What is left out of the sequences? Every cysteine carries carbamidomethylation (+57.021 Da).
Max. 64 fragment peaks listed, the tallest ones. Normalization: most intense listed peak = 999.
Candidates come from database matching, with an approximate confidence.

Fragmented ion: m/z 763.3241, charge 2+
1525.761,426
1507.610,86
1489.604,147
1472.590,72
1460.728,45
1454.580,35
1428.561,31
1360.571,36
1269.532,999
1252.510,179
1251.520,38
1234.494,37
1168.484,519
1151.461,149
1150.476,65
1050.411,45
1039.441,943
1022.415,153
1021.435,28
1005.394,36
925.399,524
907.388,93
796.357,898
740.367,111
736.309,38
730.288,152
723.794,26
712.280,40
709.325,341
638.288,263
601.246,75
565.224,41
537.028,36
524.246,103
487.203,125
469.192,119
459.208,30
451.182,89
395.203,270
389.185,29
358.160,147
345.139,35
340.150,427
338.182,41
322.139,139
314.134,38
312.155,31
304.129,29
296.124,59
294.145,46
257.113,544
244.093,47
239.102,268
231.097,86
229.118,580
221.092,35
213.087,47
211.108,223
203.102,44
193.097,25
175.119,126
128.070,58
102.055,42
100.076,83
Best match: [Delta:H(2)C(2)]-ETTENESANEGYR (good)
Mods: an acetaldehyde adduct on the N-terminus
Mass error: +0.5 ppm
Intensity explained: 81%
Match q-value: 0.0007
Annotation:
imm. E	102.055
a1	128.070
y1	175.119
int(GY-CO)	193.097
int(TT)	203.102
int(TE-H2O)	213.087
int(GY)	221.092
a2	229.118
int(TE)	231.097
b2-H2O	239.102
int(EN)	244.093
b2	257.113
y2	338.182
b3-H2O	340.150
int(TEN)	345.139
b3	358.160
y3	395.203
a4	459.208
b4-H2O	469.192
b4	487.203
y4	524.246
b5	601.246
y5	638.288
y6	709.325
b6-H2O	712.280
b6	730.288
y7	796.357
y8-H2O	907.388
y8	925.399
y9-H2O	1021.435
y9-NH3	1022.415
y9	1039.441
y10-H2O	1150.476
y10-NH3	1151.461
y10	1168.484
y11-H2O	1251.520
y11-NH3	1252.510
y11	1269.532

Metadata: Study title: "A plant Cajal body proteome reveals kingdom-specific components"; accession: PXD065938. The sample derives from Nicotiana benthamiana. Sample details: material: leaf nuclear fractions and isolated Cajal bodies; extract: fluorescence-activated sorted nuclei and particles, crosslink reversed; method: label-free, Orbitrap Exploris 480, top20 HCD; pooled peak list. Digestion enzyme: trypsin. Peaks come from MaxQuant's processed lists, in which most multiply charged fragments are given as 1+.